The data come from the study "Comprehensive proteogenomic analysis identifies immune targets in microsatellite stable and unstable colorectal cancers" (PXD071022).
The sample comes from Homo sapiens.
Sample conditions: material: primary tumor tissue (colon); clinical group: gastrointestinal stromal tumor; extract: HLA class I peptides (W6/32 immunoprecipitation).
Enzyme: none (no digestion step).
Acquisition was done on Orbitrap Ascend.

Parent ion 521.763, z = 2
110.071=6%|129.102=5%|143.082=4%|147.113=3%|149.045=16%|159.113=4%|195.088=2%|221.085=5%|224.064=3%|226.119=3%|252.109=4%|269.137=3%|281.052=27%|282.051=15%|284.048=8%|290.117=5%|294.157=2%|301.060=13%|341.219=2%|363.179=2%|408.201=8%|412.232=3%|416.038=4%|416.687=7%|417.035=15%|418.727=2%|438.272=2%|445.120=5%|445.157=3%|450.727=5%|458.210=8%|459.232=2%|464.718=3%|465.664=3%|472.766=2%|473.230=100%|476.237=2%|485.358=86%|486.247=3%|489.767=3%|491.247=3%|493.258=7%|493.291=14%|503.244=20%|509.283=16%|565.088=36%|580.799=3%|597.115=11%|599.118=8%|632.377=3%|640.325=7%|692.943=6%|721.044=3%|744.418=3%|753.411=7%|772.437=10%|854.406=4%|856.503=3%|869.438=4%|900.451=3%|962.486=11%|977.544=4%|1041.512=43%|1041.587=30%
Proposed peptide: AAM(+15.99)LMPHQK
Reliability: 90%
Lower-ranked matches: nothing close
PTMs: oxidation on M3
Formula: C44H75N13O12S2
Bonds covered: 7 of 8
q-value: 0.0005
Stretches of unproven order: H7-Q8
Peak labels:
| m/z | ion |
|---|---|
| 110.071 | H immonium |
| 129.102 | y1-H2O+ |
| 143.082 | b2+ |
| 147.113 | y1+ |
| 226.119 | b3-CH4SO+ |
| 290.117 | b3+ |
| 412.232 | y3+ |
| 418.727 | y7-CH4SO++ |
| 450.727 | y7++ |
| 486.247 | y8++ |
| 489.767 | precursor-CH4SO++ |
| 509.283 | y4+ |
| 640.325 | y5+ |
| 753.411 | y6+ |
| 900.451 | y7+ |